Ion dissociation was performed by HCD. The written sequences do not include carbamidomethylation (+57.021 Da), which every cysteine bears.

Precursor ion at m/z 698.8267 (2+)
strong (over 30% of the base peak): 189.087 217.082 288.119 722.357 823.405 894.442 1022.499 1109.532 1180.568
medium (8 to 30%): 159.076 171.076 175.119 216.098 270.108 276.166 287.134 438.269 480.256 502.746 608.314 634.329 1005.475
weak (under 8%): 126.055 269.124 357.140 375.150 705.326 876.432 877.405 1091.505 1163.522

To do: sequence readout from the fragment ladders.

A precursor at m/z 698.8267 with charge 2+ means a neutral mass of 1395.639 Da.

The y series goes from the C-terminus, and its starting value is water plus a proton (19.018):
y1 175.119: +156.101 = R
y2 276.166: +101.047 = T
y4 480.256: +204.090 = a gap that could be F + G
y5 608.314: +128.058 = Q
y6 722.357: +114.043 = N
y7 823.405: +101.048 = T
y8 894.442: +71.037 = A
y9 1022.499: +128.057 = Q
y10 1109.532: +87.033 = S
y11 1180.568: +71.036 = A
From the end of the y ladder to the whole peptide (MH+): 216.08 = a gap that could be D + T, or E + S

Reading the b ions from the N-terminus, with a proton (1.007) as the start:
b2 217.082: +216.075 = a gap that could be D + T, or E + S
b3 288.119: +71.037 = A
b4 375.150: +87.031 = S

What the steps support is <216.075>ASQATNQ<204.090>TR; they leave the rest open.

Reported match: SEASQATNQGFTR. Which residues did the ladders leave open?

- SE: calculated 216.075, observed 216.075
- GF: calculated 204.090, observed 204.090
Its calculated mass is 1395.638 Da, and the precursor gives 1395.639.

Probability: 99%
Identified fragments: 159.076 = int AS; 175.119 = y1; 189.087 = a2; 216.098 = int SQ; 217.082 = b2; 269.124 = int ASQ-H2O; 270.108 = b3-H2O; 276.166 = y2; 287.134 = int ASQ; 288.119 = b3; 357.140 = b4-H2O; 375.150 = b4; 480.256 = y4; 502.746 = y9-H2O++; 608.314 = y5; 705.326 = y6-NH3; 722.357 = y6; 823.405 = y7; 876.432 = y8-H2O; 894.442 = y8; 1005.475 = y9-NH3; 1022.499 = y9; 1109.532 = y10; 1180.568 = y11